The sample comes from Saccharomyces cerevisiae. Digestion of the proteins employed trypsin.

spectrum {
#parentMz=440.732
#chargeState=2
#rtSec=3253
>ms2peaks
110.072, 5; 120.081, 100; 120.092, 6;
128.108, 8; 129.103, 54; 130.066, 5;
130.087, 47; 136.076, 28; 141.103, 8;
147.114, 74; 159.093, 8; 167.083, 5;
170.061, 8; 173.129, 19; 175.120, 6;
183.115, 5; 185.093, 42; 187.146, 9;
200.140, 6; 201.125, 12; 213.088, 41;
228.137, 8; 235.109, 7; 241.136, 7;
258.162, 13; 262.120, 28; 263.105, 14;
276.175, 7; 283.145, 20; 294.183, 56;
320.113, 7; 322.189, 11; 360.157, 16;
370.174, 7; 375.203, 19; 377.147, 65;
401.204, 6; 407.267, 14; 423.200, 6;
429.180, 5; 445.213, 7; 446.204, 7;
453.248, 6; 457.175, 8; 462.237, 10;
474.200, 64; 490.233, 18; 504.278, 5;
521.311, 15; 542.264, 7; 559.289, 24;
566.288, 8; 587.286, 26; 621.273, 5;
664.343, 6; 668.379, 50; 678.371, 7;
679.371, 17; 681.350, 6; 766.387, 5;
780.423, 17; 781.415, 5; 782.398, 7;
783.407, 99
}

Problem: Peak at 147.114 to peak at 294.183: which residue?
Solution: Between the peaks lies a gap of 147.069, matching phenylalanine (F), for which the residue mass is 147.068.

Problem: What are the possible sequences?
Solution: PDFNIFK - 99%

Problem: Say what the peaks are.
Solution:
m/z 147.114: y1 +K
m/z 294.183: y2 +F
m/z 407.267: y3 +I
m/z 521.311: y4 +N
m/z 668.379: y5 +F
m/z 783.407: y6 +D
m/z 213.088: b2 +PD
m/z 360.157: b3 +F
m/z 474.200: b4 +N
m/z 587.286: b5 +I
m/z 129.103: y1-H2O
m/z 130.087: y1-NH3
m/z 276.175: y2-H2O
m/z 766.387: y6-NH3
m/z 457.175: b4-NH3
m/z 185.093: a2
m/z 446.204: a4
m/z 559.289: a5
m/z 200.140: internal-NI-CO
m/z 228.137: internal-NI
m/z 235.109: internal-DF-CO
m/z 262.120: internal-FN
m/z 263.105: internal-DF
m/z 375.203: internal-FNI
m/z 377.147: internal-DFN
m/z 490.233: internal-DFNI
m/z 120.081: immonium F